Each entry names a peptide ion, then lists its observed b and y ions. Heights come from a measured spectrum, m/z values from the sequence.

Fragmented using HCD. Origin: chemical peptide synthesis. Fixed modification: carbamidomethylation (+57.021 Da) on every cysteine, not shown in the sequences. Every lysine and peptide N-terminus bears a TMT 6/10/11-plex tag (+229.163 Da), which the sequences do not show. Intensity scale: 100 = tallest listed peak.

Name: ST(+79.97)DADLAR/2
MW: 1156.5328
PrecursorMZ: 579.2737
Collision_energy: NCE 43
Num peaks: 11
175.119 89 y1
246.156 8 y2
317.202 15 b1
359.240 100 y3
474.267 5 y4
498.216 2 b2
545.304 49 y5
613.243 7 b3
660.331 10 y6
799.307 13 b5
912.391 1 b6

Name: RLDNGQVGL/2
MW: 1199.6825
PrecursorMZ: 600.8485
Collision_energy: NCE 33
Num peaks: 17
132.102 7 y1
189.123 20 y2
288.192 9 y3
364.716 4 b4(2+)
386.271 4 b1
393.227 10 b5(2+)
457.256 100 b6(2+)
499.355 1 b2
506.790 54 b7(2+)
535.301 42 b8(2+)
587.315 3 y6
614.382 19 b3
728.425 2 b4
785.447 4 b5
913.505 20 b6
1012.574 4 b7
1069.595 2 b8

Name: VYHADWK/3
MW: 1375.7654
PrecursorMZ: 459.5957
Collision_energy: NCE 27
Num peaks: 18
281.681 6 y2(2+)
315.184 100 b3(2+)
329.239 5 b1
339.195 2 y3(2+)
350.703 29 b4(2+)
374.713 2 y4(2+)
376.276 43 y1
408.216 92 b5(2+)
443.243 4 y5(2+)
492.302 40 b2
501.256 5 b6(2+)
524.774 1 y6(2+)
562.355 46 y2
629.361 15 b3
677.382 41 y3
700.398 1 b4
748.419 18 y4
815.425 3 b5

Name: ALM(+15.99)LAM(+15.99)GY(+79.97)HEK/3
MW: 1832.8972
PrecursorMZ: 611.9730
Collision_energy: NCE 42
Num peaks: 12
301.207 31 b1
321.692 64 y3(2+)
376.276 99 y1
414.291 60 b2
443.207 11 y4(2+)
471.718 25 y5(2+)
505.318 100 y2
561.327 40 b3
642.377 52 y3
674.411 22 b4
745.448 10 b5
942.428 13 y5

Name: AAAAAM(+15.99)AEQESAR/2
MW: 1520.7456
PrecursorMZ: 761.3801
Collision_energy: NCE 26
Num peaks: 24
175.119 42 y1
246.156 11 y2
301.207 100 b1
333.188 67 y3
372.244 79 b2
443.282 88 b3
462.231 13 y4
514.319 70 b4
585.356 52 b5
590.289 73 y5
719.332 18 y6
732.391 32 b6
790.369 30 y7
803.428 25 b7
932.471 65 b8
937.404 22 y8
1008.441 40 y9
1060.529 19 b9
1079.479 44 y10
1150.516 54 y11
1189.572 52 b10
1221.553 71 y12
1276.604 9 b11
1347.641 19 b12